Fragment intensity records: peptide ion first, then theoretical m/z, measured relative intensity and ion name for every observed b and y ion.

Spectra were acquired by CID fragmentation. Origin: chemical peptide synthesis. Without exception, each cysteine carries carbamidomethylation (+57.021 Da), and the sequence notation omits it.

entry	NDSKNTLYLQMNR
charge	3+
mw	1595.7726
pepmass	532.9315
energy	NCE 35
|MZ|I(rel)|annotation|
|-----|-----|-----|
|175.119|12|y1|
|230.077|7|b2|
|274.634|6|y4^2|
|289.162|10|y2|
|317.109|3|b3|
|330.651|4|b6^2|
|331.176|18|y5^2|
|387.193|27|b7^2|
|412.708|31|y6^2|
|420.202|36|y3|
|445.204|9|b4|
|468.725|25|b8^2|
|469.250|21|y7^2|
|519.774|13|y8^2|
|525.267|100|b9^2|
|548.261|45|y4|
|559.247|3|b5|
|576.795|3|y9^2|
|589.296|22|b10^2|
|640.843|6|y10^2|
|654.816|7|b11^2|
|660.295|12|b6|
|661.345|37|y5|
|684.359|24|y11^2|
|711.838|6|b12^2|
|741.872|3|y12^2|
|773.379|19|b7|
|824.408|28|y6|
|936.442|21|b8|
|937.492|10|y7|
|1049.526|1|b9|

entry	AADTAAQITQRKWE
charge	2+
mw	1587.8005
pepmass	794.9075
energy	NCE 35
|MZ|I(rel)|annotation|
|-----|-----|-----|
|258.108|4|b3|
|334.140|8|y2|
|359.156|5|b4|
|430.193|10|b5|
|462.235|7|y3|
|480.767|3|y7^2|
|501.230|10|b6|
|544.796|4|y8^2|
|564.294|4|b11^2|
|580.315|14|y9^2|
|615.833|11|y10^2|
|618.336|19|y4|
|628.341|9|b12^2|
|629.289|19|b7|
|666.357|65|y11^2|
|721.381|100|b13^2|
|723.870|16|y12^2|
|742.373|18|b8|
|746.394|24|y5|
|759.389|13|y13^2|
|843.421|9|b9|
|847.442|73|y6|
|960.526|42|y7|
|971.479|5|b10|
|1088.585|30|y8|
|1127.580|19|b11|
|1159.622|30|y9|
|1230.659|8|y10|
|1255.675|29|b12|
|1331.707|2|y11|
|1441.755|1|b13|

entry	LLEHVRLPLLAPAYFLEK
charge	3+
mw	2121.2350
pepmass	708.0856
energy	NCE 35
|MZ|I(rel)|annotation|
|-----|-----|-----|
|227.175|5|b2|
|276.155|27|y2|
|356.218|2|b3|
|374.727|8|b6^2|
|385.708|1|y6^2|
|389.239|2|y3|
|431.269|22|b7^2|
|434.234|24|y7^2|
|469.753|9|y8^2|
|479.795|9|b8^2|
|493.277|8|b4|
|526.295|2|y9^2|
|536.308|41|y4|
|582.837|2|y10^2|
|592.345|44|b5|
|628.398|100|b11^2|
|631.363|7|y11^2|
|676.924|17|b12^2|
|687.905|20|y12^2|
|699.371|42|y5|
|712.443|3|b13^2|
|748.446|7|b6|
|765.956|12|y13^2|
|770.408|10|y6|
|793.974|14|b14^2|
|815.490|28|y14^2|
|861.531|15|b7|
|867.461|99|y7|
|884.019|59|y15^2|
|924.051|10|b16^2|
|938.498|36|y8|
|948.541|65|y16^2|
|958.583|6|b8|
|988.572|19|b17^2|
|1005.083|7|y17^2|
|1051.582|14|y9|
|1071.667|7|b9|
|1164.666|1|y10|
|1184.751|6|b10|
|1255.788|15|b11|
|1261.719|3|y11|

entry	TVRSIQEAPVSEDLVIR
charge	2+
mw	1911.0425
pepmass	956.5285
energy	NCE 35
|MZ|I(rel)|annotation|
|-----|-----|-----|
|357.224|12|b3|
|387.271|8|y3|
|443.243|3|b8^2|
|444.257|3|b4|
|491.769|3|b9^2|
|500.355|100|y4|
|541.304|4|b10^2|
|557.341|4|b5|
|584.820|4|b11^2|
|614.333|4|y11^2|
|615.382|18|y5|
|649.341|4|b12^2|
|685.399|12|b6|
|706.854|9|b13^2|
|734.904|4|y13^2|
|744.425|4|y6|
|763.396|5|b14^2|
|778.420|7|y14^2|
|812.931|8|b15^2|
|814.442|43|b7|
|831.457|12|y7|
|856.471|7|y15^2|
|869.473|8|b16^2|
|885.479|36|b8|
|906.005|5|y16^2|
|930.525|20|y8|
|982.532|7|b9|
|1027.578|43|y9|
|1081.600|12|b10|
|1098.615|64|y10|
|1168.632|3|b11|
|1227.658|25|y11|
|1297.675|21|b12|
|1355.717|7|y12|
|1412.702|100|b13|
|1468.801|8|y13|
|1525.786|7|b14|
|1555.833|9|y14|
|1624.854|8|b15|
|1711.934|5|y15|
|1737.938|13|b16|

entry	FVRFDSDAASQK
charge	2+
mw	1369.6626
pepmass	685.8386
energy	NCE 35
|MZ|I(rel)|annotation|
|-----|-----|-----|
|275.171|3|y2|
|310.156|3|y6^2|
|362.203|15|y3|
|403.245|7|b3|
|433.241|6|y4|
|434.203|3|b7^2|
|469.722|6|b8^2|
|504.278|54|y5|
|505.241|13|b9^2|
|548.757|6|b10^2|
|550.314|2|b4|
|562.770|4|y10^2|
|612.304|4|y11^2|
|612.786|1|b11^2|
|619.305|3|y6|
|665.341|35|b5|
|706.337|26|y7|
|752.373|3|b6|
|821.364|4|y8|
|867.400|100|b7|
|938.437|24|b8|
|968.432|10|y9|
|1009.474|51|b9|
|1096.506|25|b10|
|1124.533|1|y10|
|1224.564|28|b11|

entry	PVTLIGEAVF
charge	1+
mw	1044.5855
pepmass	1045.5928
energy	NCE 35
|MZ|I(rel)|annotation|
|-----|-----|-----|
|411.260|10|b4|
|522.256|1|y5|
|524.344|15|b5|
|581.366|6|b6|
|635.340|3|y6|
|710.408|24|b7|
|748.424|3|y7|
|781.445|91|b8|
|849.472|1|y8|
|880.514|100|b9|

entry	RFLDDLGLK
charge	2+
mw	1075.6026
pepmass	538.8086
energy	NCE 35
|MZ|I(rel)|annotation|
|-----|-----|-----|
|260.197|4|y2|
|317.218|6|y3|
|409.214|4|b7^2|
|417.261|3|b3|
|430.302|94|y4|
|460.758|1|y8^2|
|465.756|9|b8^2|
|532.288|25|b4|
|545.329|12|y5|
|647.315|100|b5|
|660.356|2|y6|
|760.399|6|b6|
|773.440|2|y7|
|817.420|20|b7|
|920.509|3|y8|
|930.504|27|b8|

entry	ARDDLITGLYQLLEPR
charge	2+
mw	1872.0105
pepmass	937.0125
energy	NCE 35
|MZ|I(rel)|annotation|
|-----|-----|-----|
|272.172|17|y2|
|343.172|8|b3|
|401.214|2|y3|
|458.199|42|b4|
|478.264|1|b9^2|
|514.298|3|y4|
|544.809|1|y9^2|
|559.796|1|b10^2|
|571.283|8|b5|
|595.332|1|y10^2|
|623.825|2|b11^2|
|627.382|4|y5|
|680.367|3|b12^2|
|684.367|7|b6|
|708.417|2|y12^2|
|736.909|1|b13^2|
|755.441|6|y6|
|785.415|4|b7|
|801.430|100|b14^2|
|823.443|1|y14^2|
|842.437|9|b8|
|849.957|2|b15^2|
|901.494|5|y15^2|
|918.504|22|y7|
|955.521|9|b9|
|1031.588|7|y8|
|1088.610|25|y9|
|1118.584|6|b10|
|1189.658|32|y10|
|1246.643|8|b11|
|1302.742|16|y11|
|1359.727|6|b12|
|1415.826|61|y12|
|1472.811|10|b13|
|1530.853|14|y13|
|1601.853|85|b14|
|1645.880|9|y14|
|1698.906|2|b15|

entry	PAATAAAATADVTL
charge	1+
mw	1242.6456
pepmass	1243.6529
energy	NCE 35
|MZ|I(rel)|annotation|
|-----|-----|-----|
|412.219|2|b5|
|483.256|7|b6|
|554.293|12|b7|
|619.330|2|y6|
|625.330|22|b8|
|690.367|6|y7|
|726.378|17|b9|
|761.404|8|y8|
|797.415|16|b10|
|832.441|1|y9|
|912.442|77|b11|
|1011.511|100|b12|
|1112.558|53|b13|

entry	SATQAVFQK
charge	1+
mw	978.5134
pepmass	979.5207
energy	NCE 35
|MZ|I(rel)|annotation|
|-----|-----|-----|
|388.183|4|b4|
|422.240|100|y3|
|459.220|22|b5|
|521.308|44|y4|
|558.288|35|b6|
|592.345|39|y5|
|705.357|31|b7|
|720.404|15|y6|
|821.452|37|y7|
|833.415|19|b8|
|892.489|3|y8|

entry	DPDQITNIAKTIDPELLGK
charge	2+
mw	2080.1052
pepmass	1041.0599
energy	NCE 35
|MZ|I(rel)|annotation|
|-----|-----|-----|
|317.218|1|y3|
|430.302|3|y4|
|456.173|1|b4|
|569.257|3|b5|
|656.398|59|y6|
|670.304|1|b6|
|756.935|1|y14^2|
|771.425|6|y7|
|784.347|2|b7|
|826.412|1|b15^2|
|877.507|13|y16^2|
|882.954|2|b16^2|
|884.509|3|y8|
|897.431|9|b8|
|935.020|10|y17^2|
|939.496|3|b17^2|
|968.007|2|b18^2|
|968.468|5|b9|
|983.546|100|y18^2|
|985.556|14|y9|
|1096.563|2|b10|
|1113.651|6|y10|
|1184.688|13|y11|
|1197.611|2|b11|
|1297.773|3|y12|
|1310.695|19|b12|
|1411.816|3|y13|
|1425.722|42|b13|
|1512.863|5|y14|
|1651.817|2|b15|
|1764.901|2|b16|
|1877.985|1|b17|

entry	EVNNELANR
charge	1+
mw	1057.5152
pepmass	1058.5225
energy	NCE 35
|MZ|I(rel)|annotation|
|-----|-----|-----|
|343.161|2|b3|
|360.199|4|y3|
|457.204|3|b4|
|473.283|48|y4|
|586.247|12|b5|
|602.326|11|y5|
|699.331|17|b6|
|716.369|13|y6|
|770.368|6|b7|
|830.411|10|y7|
|884.411|2|b8|
|929.480|100|y8|

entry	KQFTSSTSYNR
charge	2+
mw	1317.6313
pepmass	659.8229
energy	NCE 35
|MZ|I(rel)|annotation|
|-----|-----|-----|
|257.161|4|b2|
|289.162|2|y2|
|340.174|1|b6^2|
|404.229|8|b3|
|452.225|8|y3|
|458.212|3|y8^2|
|505.277|5|b4|
|515.746|4|b9^2|
|531.746|4|y9^2|
|539.257|15|y4|
|572.767|2|b10^2|
|592.309|5|b5|
|595.775|11|y10^2|
|640.305|14|y5|
|679.341|1|b6|
|727.337|23|y6|
|780.389|3|b7|
|814.369|36|y7|
|867.421|3|b8|
|915.417|46|y8|
|1030.484|2|b9|
|1062.485|100|y9|
|1144.527|5|b10|
|1190.544|49|y10|